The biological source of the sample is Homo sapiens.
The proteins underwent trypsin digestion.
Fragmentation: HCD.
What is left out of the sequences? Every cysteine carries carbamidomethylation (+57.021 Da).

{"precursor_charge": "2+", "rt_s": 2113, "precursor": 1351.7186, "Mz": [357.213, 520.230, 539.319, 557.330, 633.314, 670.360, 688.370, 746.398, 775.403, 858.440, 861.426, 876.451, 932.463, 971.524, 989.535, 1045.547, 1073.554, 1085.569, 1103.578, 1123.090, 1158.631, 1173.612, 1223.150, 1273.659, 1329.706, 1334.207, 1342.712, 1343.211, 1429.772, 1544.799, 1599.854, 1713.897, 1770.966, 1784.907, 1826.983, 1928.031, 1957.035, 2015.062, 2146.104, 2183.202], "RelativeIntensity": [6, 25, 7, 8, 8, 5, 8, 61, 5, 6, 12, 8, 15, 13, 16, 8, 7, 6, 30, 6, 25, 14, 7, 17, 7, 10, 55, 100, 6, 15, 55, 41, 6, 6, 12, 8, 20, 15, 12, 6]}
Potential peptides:
* EKVTVMSTINPTKDLLADLIGCQR	99%
Modifications: only the fixed ones
Formula: C115H200N32O38S2
Theoretical neutral mass: 2701.4143 Da
Precursor error: +3.1 ppm
Matched intensity: 97%
Backbone bonds with an ion: 17 of 23
Protein match: Serine/threonine-protein kinase PRP4 homolog (PRP4K, Q13523)
Residues: 941-964
Order not shown by the fragments: E1-K2, P11-K13, G21-R24
Fragment annotation: 520.230 = y4; 633.314 = y5; 746.398 = y6; 861.426 = y7; 932.463 = y8; 1045.547 = y9; 1158.631 = y10; 1273.659 = y11; 1599.854 = y14; 1713.897 = y15; 1826.983 = y16; 1928.031 = y17; 2015.062 = y18; 2146.104 = y19; 1073.554 = y19++; 1123.090 = y20++; 1173.612 = y21++; 1223.150 = y22++; 357.213 = b3; 557.330 = b5; 688.370 = b6; 775.403 = b7; 876.451 = b8; 989.535 = b9; 1103.578 = b10; 1429.772 = b13; 1544.799 = b14; 1770.966 = b16; 1957.035 = b18; 2183.202 = b20; 539.319 = b5-H2O; 670.360 = b6-H2O; 858.440 = b8-H2O; 971.524 = b9-H2O; 1085.569 = b10-H2O; 1342.712 = precursor-H2O++; 1343.211 = precursor-NH3++